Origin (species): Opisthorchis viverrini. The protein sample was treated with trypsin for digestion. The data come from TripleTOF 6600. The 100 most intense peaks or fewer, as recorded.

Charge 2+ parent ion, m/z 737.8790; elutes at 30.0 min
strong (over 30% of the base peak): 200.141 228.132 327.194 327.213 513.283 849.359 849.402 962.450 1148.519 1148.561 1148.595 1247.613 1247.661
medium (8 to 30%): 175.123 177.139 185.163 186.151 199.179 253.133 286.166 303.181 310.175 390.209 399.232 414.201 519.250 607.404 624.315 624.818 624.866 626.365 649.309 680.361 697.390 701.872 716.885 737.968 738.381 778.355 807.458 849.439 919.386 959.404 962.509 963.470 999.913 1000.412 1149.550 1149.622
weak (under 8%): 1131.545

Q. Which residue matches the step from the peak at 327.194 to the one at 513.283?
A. The gap comes to 186.089. The residue that fits is tryptophan (W), residue mass 186.079.

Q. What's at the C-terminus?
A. Arginine, R.

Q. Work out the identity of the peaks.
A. 175.12 y1 +R, 303.18 y2 +Q, 390.21 y3 +S, 649.31 y5 +C[Carbamidomethyl]V, 778.36 y6 +E, 849.40 y7 +A, 962.45 y8 +I, 1148.56 y9 +W, 1247.61 y10 +V, 624.32 y10^2+, 228.13 b2 +NI, 327.19 b3 +V, 513.28 b4 +W, 626.37 b5 +I, 697.39 b6 +A, 1131.55 y9-17, 310.18 b3-17, 680.36 b6-17, 200.14 a2, 1149.55 y9 13C

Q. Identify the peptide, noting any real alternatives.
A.
1) NIVWIAEC[Carbamidomethyl]VSQR (confidence 0.99)

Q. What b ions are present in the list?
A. b2, b3, b4, b5 and b6.

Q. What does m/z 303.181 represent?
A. m/z 303.181 is identified as y2, representing the last 2 residues (QR), charge 1+.

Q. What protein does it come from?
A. V-type proton ATPase subunit d 2 (T265_11160, A0A074Z424), residues 376 to 387.